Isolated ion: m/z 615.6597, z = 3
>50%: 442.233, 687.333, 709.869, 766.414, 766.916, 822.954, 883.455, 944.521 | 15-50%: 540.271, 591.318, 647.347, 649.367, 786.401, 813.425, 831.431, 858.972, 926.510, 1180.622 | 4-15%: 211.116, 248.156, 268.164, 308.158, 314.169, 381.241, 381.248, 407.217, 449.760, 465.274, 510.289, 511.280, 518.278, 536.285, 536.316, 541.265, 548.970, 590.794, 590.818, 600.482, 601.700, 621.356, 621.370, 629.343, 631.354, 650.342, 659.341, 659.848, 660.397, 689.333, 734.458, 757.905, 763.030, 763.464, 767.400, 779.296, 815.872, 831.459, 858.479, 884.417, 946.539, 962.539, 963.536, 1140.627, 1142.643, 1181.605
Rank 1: EAIITHPSLPVFYETK - near certain, 99%
Modifications: none; Mass error: -8.0 ppm; Protein's organism: Candidatus Lokiarchaeum
Explained peaks: 248.156 (y2); 540.271 (y4); 687.333 (y5); 786.401 (y6); 883.455 (y7); 442.233 (y7++); 1180.622 (y10); 590.818 (y10++); 659.341 (y11++); 709.869 (y12++); 766.414 (y13++); 511.280 (y13+++); 822.954 (y14++); 548.970 (y14+++); 858.479 (y15++); 314.169 (b3); 962.539 (b9); 650.342 (y11-H2O++); 757.905 (y13-NH3++); 510.289 (b5-H2O); 647.347 (b6-H2O); 831.431 (b8-H2O); 944.521 (b9-H2O); 1140.627 (b11-H2O); 591.318 (y10++ iso1); 659.848 (y11++ iso1); 766.916 (y13++ iso1); 963.536 (b9 iso1)

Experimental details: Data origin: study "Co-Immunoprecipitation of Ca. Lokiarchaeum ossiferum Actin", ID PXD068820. In terms of species, the sample is from Candidatus Lokiarchaeum ossiferum. Protease used: trypsin. Measurements were performed with timsTOF HT as the instrument.